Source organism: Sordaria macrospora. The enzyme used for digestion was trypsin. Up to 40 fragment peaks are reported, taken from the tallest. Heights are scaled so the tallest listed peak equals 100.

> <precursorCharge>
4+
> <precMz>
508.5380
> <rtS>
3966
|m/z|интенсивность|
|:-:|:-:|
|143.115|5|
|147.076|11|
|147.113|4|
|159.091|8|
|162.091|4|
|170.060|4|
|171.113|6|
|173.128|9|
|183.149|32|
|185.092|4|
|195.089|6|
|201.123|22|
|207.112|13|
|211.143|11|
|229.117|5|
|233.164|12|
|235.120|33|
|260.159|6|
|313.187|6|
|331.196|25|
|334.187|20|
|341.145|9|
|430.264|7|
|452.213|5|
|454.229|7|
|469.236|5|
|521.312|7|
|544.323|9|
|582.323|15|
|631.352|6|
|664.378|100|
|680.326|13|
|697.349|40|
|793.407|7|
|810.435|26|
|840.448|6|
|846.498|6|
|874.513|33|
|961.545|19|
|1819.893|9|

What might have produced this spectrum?
DIKPENILFSPIPHVPSK (99%)

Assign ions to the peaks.
y1	147.113
internal-PI-CO	183.149
internal-SP	185.092
a2	201.123
internal-PI	211.143
b2	229.117
internal-PH	235.120
y3-H2O	313.187
y3	331.196
internal-PHV	334.187
internal-PEN	341.145
y4	430.264
internal-PENI	454.229
internal-KPEN	469.236
internal-PIPHV	544.323
y6	664.378
b6-NH3	680.326
b6	697.349
b7-NH3	793.407
b7	810.435
y8	874.513
y9	961.545

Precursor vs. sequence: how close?
Error +1.4 ppm vs. calculated m/z 508.5373.

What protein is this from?
Protein kinase domain-containing protein (SMACR_00176, A0A8S9A4I5), residues 277 to 294.

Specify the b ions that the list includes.
b2, b6 and b7.